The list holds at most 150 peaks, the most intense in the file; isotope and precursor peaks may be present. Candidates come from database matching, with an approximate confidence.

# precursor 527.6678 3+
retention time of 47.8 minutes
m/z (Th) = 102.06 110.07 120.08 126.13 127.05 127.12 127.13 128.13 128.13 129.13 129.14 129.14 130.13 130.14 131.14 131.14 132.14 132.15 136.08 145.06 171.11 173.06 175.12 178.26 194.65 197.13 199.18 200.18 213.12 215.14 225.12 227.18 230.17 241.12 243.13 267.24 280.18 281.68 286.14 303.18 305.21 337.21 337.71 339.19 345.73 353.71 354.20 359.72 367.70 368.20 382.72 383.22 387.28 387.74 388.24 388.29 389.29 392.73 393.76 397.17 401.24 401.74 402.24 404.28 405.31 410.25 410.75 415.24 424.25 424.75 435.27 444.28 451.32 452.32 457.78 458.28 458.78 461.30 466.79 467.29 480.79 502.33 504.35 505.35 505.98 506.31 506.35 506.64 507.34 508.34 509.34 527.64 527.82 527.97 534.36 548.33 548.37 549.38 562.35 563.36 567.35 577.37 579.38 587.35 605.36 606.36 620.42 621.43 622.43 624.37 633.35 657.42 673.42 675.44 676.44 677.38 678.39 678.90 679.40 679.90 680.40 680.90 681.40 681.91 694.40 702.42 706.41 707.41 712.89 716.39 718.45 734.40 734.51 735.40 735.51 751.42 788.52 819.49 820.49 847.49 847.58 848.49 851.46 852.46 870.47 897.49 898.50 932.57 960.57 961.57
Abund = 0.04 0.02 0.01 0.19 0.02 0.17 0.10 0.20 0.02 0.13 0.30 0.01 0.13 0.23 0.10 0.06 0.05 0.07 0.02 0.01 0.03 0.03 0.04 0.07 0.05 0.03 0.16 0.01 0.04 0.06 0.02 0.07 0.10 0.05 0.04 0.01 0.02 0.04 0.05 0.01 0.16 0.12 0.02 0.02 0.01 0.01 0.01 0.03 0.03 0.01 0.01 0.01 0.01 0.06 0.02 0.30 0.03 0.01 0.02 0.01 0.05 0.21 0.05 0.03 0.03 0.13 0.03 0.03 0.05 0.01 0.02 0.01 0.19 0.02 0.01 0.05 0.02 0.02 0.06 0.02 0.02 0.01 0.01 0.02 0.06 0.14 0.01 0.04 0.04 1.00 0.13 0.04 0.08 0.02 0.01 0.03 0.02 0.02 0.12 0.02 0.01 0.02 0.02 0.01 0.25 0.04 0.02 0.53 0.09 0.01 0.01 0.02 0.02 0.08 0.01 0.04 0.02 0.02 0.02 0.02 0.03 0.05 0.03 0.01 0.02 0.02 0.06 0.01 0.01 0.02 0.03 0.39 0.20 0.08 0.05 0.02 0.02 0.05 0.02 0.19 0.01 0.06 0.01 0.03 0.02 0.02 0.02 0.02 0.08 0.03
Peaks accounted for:
- 451.32: y(1) +K(tmtpro)
- 508.34: y(2) +G
- 621.43: y(3) +I
- 734.51: y(4) +L
- 173.06: b(2) +GD
- 605.36: b(3) +K(tmtpro)
- 303.18: b(3)++
- 734.40: b(4) +E
- 367.70: b(4)++
- 847.49: b(5) +L
- 424.25: b(5)++
- 960.57: b(6) +L
- 480.79: b(6)++
- 587.35: b(3)-H2O
- 716.39: b(4)-H2O
- 415.24: b(5)-H2O++
- 145.06: a(2)
- 577.37: a(3)
- 706.41: a(4)
- 819.49: a(5)
- 932.57: a(6)
- 171.11: internal IG
- 199.18: internal LL-CO
- 215.14: internal EL-CO
- 225.12: internal EL-H2O
- 227.18: internal LL
- 243.13: internal EL
- 534.36: internal K(tmtpro)E-CO
- 548.33: internal DK(tmtpro)
- 562.35: internal K(tmtpro)E
- 657.42: internal K(tmtpro)EL-H2O
- 675.44: internal K(tmtpro)EL
- 677.38: internal DK(tmtpro)E
- 788.52: internal K(tmtpro)ELL
- 102.06: immonium E
- 305.21: tag ion
- 126.13: tag reporter
- 127.12: tag reporter
- 127.13: tag reporter
- 128.13: tag reporter
- 128.13: tag reporter
- 129.13: tag reporter
- 129.14: tag reporter
- 129.14: tag reporter
- 130.13: tag reporter
- 130.14: tag reporter
- 131.14: tag reporter
- 131.14: tag reporter
- 132.14: tag reporter
- 132.15: tag reporter
- 200.18: internal LL-CO isotope
- 368.20: b(4)++ isotope
- 424.75: b(5)++ isotope
- 452.32: y(1) isotope
- 509.34: y(2) isotope
- 563.36: internal K(tmtpro)E isotope
- 606.36: b(3) isotope
- 622.43: y(3) isotope
- 676.44: internal K(tmtpro)EL isotope
- 707.41: a(4) isotope
- 735.40: b(4) isotope
- 735.51: y(4) isotope
- 820.49: a(5) isotope
- 848.49: b(5) isotope
- 961.57: b(6) isotope
Proposed peptide: GDK(tmtpro)ELLIGK(tmtpro), near certain, 99%
Mods: a TMTpro tag on K3 and a TMTpro tag on K9 | Formula: C59[13C]14H127N13[15N]4O20 | Precursor mass error: +1.3 ppm | Intensity explained: 68% | Measured neutral mass: 1579.982 Da | Residues whose order the peaks leave open: G1-D2

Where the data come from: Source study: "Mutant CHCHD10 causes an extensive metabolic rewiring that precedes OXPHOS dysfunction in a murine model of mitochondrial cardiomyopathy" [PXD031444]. Organism(s): Mus musculus. Recorded for this sample: material: heart. Proteolytic enzyme: trypsin. Acquisition: HCD on Orbitrap Fusion Lumos.